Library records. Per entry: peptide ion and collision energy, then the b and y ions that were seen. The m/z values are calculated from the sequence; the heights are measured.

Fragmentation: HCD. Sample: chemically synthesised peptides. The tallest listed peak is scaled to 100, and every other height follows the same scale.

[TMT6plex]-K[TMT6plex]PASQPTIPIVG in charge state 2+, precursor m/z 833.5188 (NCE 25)
	m=175.108 i=2 (y2)
	m=385.245 i=45 (y4)
	m=498.329 i=2 (y5)
	m=534.334 i=1 (b6^2)
	m=584.858 i=28 (b7^2)
	m=587.428 i=8 (b1)
	m=641.400 i=100 (b8^2)
	m=689.927 i=5 (b9^2)
	m=696.429 i=3 (y7)
	m=746.469 i=23 (b10^2)
	m=796.003 i=14 (b11^2)
	m=970.609 i=6 (b5)
	m=1168.709 i=3 (b7)
	m=1281.793 i=21 (b8)

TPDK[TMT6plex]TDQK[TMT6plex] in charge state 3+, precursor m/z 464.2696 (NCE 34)
	m=199.108 i=14 (b2)
	m=314.135 i=12 (b3)
	m=336.200 i=43 (b4^2)
	m=376.276 i=58 (y1)
	m=386.724 i=12 (b5^2)
	m=444.237 i=31 (b6^2)
	m=504.334 i=91 (y2)
	m=539.337 i=58 (y5^2)
	m=596.851 i=100 (y6^2)
	m=619.361 i=57 (y3)
	m=645.377 i=37 (y7^2)
	m=671.393 i=8 (b4)
	m=720.409 i=35 (y4)

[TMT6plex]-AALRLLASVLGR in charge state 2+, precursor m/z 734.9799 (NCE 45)
	m=175.119 i=100 (y1)
	m=232.140 i=18 (y2)
	m=301.207 i=48 (b1)
	m=345.224 i=13 (y3)
	m=372.244 i=57 (b2)
	m=444.293 i=9 (y4)
	m=469.821 i=9 (b7^2)
	m=485.328 i=32 (b3)
	m=513.337 i=29 (b8^2)
	m=531.325 i=10 (y5)
	m=549.361 i=13 (y10^2)
	m=562.871 i=13 (b9^2)
	m=602.362 i=16 (y6)
	m=619.413 i=8 (b10^2)
	m=641.430 i=13 (b4)
	m=647.924 i=7 (b11^2)
	m=715.446 i=19 (y7)
	m=828.530 i=27 (y8)
	m=938.635 i=9 (b7)
	m=1025.667 i=23 (b8)

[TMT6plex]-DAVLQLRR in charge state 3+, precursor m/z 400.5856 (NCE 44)
	m=166.114 i=1 (y2^2)
	m=175.119 i=100 (y1)
	m=222.656 i=3 (y3^2)
	m=286.685 i=3 (y4^2)
	m=331.220 i=2 (y2)
	m=343.227 i=6 (y5^2)
	m=345.197 i=81 (b1)
	m=392.761 i=3 (y6^2)
	m=416.234 i=92 (b2)
	m=428.280 i=12 (y7^2)
	m=444.304 i=2 (y3)
	m=513.319 i=2 (b7^2)
	m=515.303 i=33 (b3)
	m=572.363 i=2 (y4)
	m=628.387 i=5 (b4)
	m=685.447 i=2 (y5)
	m=756.445 i=1 (b5)

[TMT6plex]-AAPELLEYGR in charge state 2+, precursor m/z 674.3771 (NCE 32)
	m=175.119 i=31 (y1)
	m=232.140 i=7 (y2)
	m=301.207 i=80 (b1)
	m=372.244 i=86 (b2)
	m=395.204 i=73 (y3)
	m=488.759 i=3 (y8^2)
	m=524.246 i=6 (y4)
	m=598.340 i=49 (b4)
	m=637.330 i=10 (y5)
	m=711.424 i=63 (b5)
	m=750.414 i=31 (y6)
	m=824.508 i=31 (b6)
	m=879.457 i=6 (y7)
	m=953.551 i=73 (b7)
	m=976.510 i=100 (y8)
	m=1047.547 i=54 (y9)
	m=1116.614 i=11 (b8)
	m=1173.635 i=15 (b9)

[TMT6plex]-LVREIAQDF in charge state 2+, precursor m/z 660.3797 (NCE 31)
	m=166.086 i=5 (y1)
	m=281.113 i=6 (y2)
	m=343.254 i=4 (b1)
	m=364.237 i=4 (b4^2)
	m=409.172 i=2 (y3)
	m=420.779 i=2 (b5^2)
	m=456.297 i=5 (b6^2)
	m=520.327 i=17 (b7^2)
	m=577.840 i=100 (b8^2)
	m=727.466 i=2 (b4)
	m=840.550 i=3 (b5)
	m=878.437 i=3 (y7)
	m=911.588 i=5 (b6)
	m=977.505 i=7 (y8)
	m=1039.646 i=5 (b7)
	m=1154.673 i=2 (b8)

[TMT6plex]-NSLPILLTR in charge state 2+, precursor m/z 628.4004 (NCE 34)
	m=175.119 i=87 (y1)
	m=276.167 i=11 (y2)
	m=344.213 i=39 (b1)
	m=389.251 i=10 (y3)
	m=431.245 i=45 (b2)
	m=502.335 i=7 (y4)
	m=544.329 i=100 (b3)
	m=615.419 i=4 (y5)
	m=641.382 i=7 (b4)
	m=712.472 i=75 (y6)
	m=754.466 i=71 (b5)
	m=825.556 i=17 (y7)
	m=867.550 i=62 (b6)
	m=912.588 i=28 (y8)
	m=980.634 i=26 (b7)
	m=1081.682 i=16 (b8)

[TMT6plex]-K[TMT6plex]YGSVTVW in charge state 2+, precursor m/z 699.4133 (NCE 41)
	m=205.097 i=20 (y1)
	m=304.166 i=4 (y2)
	m=447.776 i=100 (b4^2)
	m=497.310 i=47 (b5^2)
	m=547.834 i=36 (b6^2)
	m=587.428 i=19 (b1)
	m=597.368 i=3 (b7^2)
	m=750.491 i=6 (b2)
	m=807.513 i=11 (b3)
	m=894.545 i=30 (b4)
	m=993.613 i=12 (b5)
	m=1094.661 i=6 (b6)

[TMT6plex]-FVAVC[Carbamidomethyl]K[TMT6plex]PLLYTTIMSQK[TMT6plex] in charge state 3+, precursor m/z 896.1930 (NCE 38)
	m=376.276 i=100 (y1)
	m=377.239 i=65 (b1)
	m=476.307 i=48 (b2)
	m=504.334 i=17 (y2)
	m=547.344 i=57 (b3)
	m=582.354 i=83 (b6^2)
	m=591.366 i=61 (y3)
	m=646.413 i=35 (b4)
	m=687.423 i=65 (b8^2)
	m=722.407 i=57 (y4)
	m=743.965 i=87 (b9^2)
	m=806.443 i=17 (b5)
	m=825.496 i=30 (b10^2)
	m=835.491 i=35 (y5)
	m=936.539 i=26 (y6)
	m=1037.586 i=30 (y7)
	m=1070.617 i=9 (y14^2)
	m=1106.136 i=13 (y15^2)
	m=1155.670 i=13 (y16^2)
	m=1163.701 i=13 (b6)
	m=1200.650 i=30 (y8)
	m=1313.734 i=9 (y9)
	m=1523.870 i=30 (y11)

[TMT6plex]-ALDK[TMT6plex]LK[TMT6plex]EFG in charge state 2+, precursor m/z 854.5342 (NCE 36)
	m=301.207 i=45 (b1)
	m=414.291 i=23 (b2)
	m=529.318 i=82 (b3)
	m=590.379 i=91 (y6^2)
	m=678.963 i=78 (b6^2)
	m=704.434 i=23 (y8^2)
	m=709.408 i=45 (y4)
	m=743.484 i=96 (b7^2)
	m=817.018 i=29 (b8^2)
	m=822.492 i=28 (y5)
	m=886.576 i=48 (b4)
	m=999.660 i=28 (b5)
	m=1179.750 i=100 (y6)
	m=1294.777 i=26 (y7)
	m=1407.861 i=25 (y8)